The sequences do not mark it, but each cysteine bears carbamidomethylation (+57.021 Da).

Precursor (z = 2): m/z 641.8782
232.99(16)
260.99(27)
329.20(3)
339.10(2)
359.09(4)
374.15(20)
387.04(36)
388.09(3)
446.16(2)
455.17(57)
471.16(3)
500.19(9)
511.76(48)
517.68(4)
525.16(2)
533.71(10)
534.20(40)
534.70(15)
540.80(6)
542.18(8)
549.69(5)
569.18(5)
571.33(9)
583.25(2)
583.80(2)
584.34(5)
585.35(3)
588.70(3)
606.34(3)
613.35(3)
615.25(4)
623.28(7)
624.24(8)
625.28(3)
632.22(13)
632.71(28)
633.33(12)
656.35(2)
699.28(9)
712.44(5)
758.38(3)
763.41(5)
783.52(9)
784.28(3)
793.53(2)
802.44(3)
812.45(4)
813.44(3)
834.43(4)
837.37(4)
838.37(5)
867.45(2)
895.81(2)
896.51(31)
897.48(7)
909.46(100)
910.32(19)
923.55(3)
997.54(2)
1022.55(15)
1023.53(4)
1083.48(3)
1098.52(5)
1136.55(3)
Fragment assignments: y3 +PDR 387.04 | y4 +I 500.19 | y5 +A 571.33 | y6 +Q 699.28 | y7 +I 812.45 | y8 +P 909.46 | y8^2 455.17 | y9 +L 1022.55 | y9^2 511.76 | b2 +LF 260.99 | b3 +L 374.15 | b4 +P 471.16 | b5 +I 584.34 | b6 +Q 712.44 | b7 +A 783.52 | b8 +I 896.51 | a2 232.99 | prec-H2O^2 632.71 | y3 isotope 388.09 | b8 isotope 897.48 | y8 isotope 910.32 | y9 isotope 1023.53
Hits:
  LFLPIQAIPDR - near certain, 99%
PTMs: none
Molecular formula: C61H99N15O15
Monoisotopic mass: 1281.7445 Da
Error: -2.1 ppm
Bonds covered: 7 of 10
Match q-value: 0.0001

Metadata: The sample was prepared from Rhizobium cf. leguminosarum. Conditions of this sample: material: whole cell lysate; treatment: sulfoquinovose. The sample was digested using trypsin. How were the spectra acquired? On LTQ Orbitrap Elite, using CID. Fragment tolerance: 0.5 m/z.